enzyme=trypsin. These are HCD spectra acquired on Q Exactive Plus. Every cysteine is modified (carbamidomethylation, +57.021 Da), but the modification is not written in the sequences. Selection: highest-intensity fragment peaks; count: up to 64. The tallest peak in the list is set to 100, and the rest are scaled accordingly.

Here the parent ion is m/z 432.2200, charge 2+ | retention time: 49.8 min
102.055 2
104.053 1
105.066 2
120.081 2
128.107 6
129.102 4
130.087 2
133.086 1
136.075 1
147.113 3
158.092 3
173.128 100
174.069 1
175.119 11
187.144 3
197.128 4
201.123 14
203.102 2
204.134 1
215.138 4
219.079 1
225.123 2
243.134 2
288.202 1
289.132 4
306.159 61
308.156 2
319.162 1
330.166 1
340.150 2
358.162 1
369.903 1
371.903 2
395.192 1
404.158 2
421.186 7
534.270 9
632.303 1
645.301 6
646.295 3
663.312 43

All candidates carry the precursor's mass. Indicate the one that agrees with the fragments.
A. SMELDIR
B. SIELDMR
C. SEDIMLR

B.

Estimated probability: 99%
Annotation: 173.128 = a2, 306.159 = y2, 663.312 = y5, 201.123 = b2, 175.119 = y1, 534.270 = y4, 421.186 = y3, 645.301 = y5-H2O, 215.138 = internal IE-CO, 289.132 = y2-NH3, 158.092 = y1-NH3, 340.150 = internal ELD-H2O, 102.055 = E immonium, 404.158 = y3-NH3, 243.134 = internal IE, 225.123 = internal IE-H2O, 358.162 = internal ELD, 330.166 = b3, 104.053 = M immonium